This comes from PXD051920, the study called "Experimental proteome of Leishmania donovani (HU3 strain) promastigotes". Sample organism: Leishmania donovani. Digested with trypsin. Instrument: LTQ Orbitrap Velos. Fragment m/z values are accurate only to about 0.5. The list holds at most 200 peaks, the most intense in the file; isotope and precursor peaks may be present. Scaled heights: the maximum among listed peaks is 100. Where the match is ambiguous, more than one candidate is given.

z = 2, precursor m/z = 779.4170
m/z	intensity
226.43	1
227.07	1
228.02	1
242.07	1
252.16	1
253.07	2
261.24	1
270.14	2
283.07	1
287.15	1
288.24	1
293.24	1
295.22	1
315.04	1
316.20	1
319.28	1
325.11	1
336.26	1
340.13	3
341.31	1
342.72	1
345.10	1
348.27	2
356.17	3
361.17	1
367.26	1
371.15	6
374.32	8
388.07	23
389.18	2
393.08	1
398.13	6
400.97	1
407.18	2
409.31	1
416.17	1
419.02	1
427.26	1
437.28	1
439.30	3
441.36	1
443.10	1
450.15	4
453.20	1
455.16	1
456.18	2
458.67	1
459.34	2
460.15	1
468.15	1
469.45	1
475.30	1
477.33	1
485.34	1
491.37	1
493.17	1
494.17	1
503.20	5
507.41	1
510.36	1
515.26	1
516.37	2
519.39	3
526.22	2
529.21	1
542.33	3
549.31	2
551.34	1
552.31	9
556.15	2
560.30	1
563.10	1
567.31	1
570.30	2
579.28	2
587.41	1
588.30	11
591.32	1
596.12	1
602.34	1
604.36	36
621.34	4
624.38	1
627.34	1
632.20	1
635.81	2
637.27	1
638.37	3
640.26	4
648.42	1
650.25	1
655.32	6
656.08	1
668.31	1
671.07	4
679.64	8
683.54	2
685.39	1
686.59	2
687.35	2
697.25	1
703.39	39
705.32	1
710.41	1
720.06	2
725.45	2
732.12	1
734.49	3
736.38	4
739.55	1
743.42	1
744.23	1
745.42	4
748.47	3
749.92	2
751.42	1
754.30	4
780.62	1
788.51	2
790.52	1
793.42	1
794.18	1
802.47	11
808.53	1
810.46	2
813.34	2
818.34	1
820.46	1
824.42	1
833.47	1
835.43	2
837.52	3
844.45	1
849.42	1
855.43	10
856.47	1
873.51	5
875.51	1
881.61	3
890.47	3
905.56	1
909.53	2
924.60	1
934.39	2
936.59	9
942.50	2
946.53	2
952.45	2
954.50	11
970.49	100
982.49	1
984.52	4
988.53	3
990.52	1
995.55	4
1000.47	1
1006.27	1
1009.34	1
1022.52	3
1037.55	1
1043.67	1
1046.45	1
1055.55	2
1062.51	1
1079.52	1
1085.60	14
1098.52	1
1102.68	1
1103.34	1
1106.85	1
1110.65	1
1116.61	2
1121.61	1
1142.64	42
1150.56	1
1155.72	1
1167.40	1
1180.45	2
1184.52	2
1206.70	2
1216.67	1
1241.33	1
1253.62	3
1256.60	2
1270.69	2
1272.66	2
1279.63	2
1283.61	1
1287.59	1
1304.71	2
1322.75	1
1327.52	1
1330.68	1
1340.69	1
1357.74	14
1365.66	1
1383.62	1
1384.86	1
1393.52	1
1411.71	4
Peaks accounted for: y9 970.49; y11 1142.64; y6 703.39; y5 604.36; y10 1085.60; y13 1357.74; b10 954.50; y7 802.47; b6 588.30; b9 855.43; b10-H2O 936.59; y13^2 679.64; y3 374.32; b4-H2O 398.13; y8 873.51; y4 503.20; b14 1411.71; b9-H2O 837.52; y12-NH3 1253.62; y3-H2O 356.17; y12^2 635.81; b6-H2O 570.30; b9 isotope 856.47
Proposed sequence: TVSQGDPAVVTELNK
Match confidence: 99%
Also possible: n/a
Formula: C66H112N18O25
Theoretical neutral mass: 1556.8046 Da
Mass error: +9.5 ppm
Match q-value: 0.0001
Measured neutral mass: 1556.819 Da
Order not shown by the fragments: T1-V2, L13-N14